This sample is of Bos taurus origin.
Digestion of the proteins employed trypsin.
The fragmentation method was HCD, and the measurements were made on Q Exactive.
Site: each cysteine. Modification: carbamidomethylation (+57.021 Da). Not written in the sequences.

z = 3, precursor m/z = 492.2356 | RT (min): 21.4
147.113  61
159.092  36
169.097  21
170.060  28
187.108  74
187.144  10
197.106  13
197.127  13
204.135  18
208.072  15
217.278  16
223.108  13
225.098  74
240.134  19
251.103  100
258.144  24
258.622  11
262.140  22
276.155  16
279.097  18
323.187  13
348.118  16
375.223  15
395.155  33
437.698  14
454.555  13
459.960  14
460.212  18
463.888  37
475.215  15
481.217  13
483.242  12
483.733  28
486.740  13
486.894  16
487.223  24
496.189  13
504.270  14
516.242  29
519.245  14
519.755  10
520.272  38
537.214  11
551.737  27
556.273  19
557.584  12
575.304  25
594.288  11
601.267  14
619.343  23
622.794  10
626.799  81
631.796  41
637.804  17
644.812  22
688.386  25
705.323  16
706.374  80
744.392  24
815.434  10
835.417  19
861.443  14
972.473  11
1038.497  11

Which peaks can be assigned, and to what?
- y1 +K, 147.113
- y2 +G, 204.135
- y8, 835.417
- y9 +H, 972.473
- y9^2+, 486.740
- y11^2+ +SQ, 594.288
- y12^2+ +T, 644.812
- y2-NH3, 187.108
- immonium W, 159.092

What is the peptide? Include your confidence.
1) WTSQHSDSQTLGK [0.99]

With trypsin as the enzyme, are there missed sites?
No missed sites.

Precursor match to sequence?
Calculation gives m/z 492.2355, hence an error of +0.1 ppm.

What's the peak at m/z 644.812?
The peak at m/z 644.812 belongs to y12^2+, i.e. the last 12 residues (TSQHSDSQTLGK), charge 2+.

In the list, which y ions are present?
y1, y2, y8, y9, y11 and y12.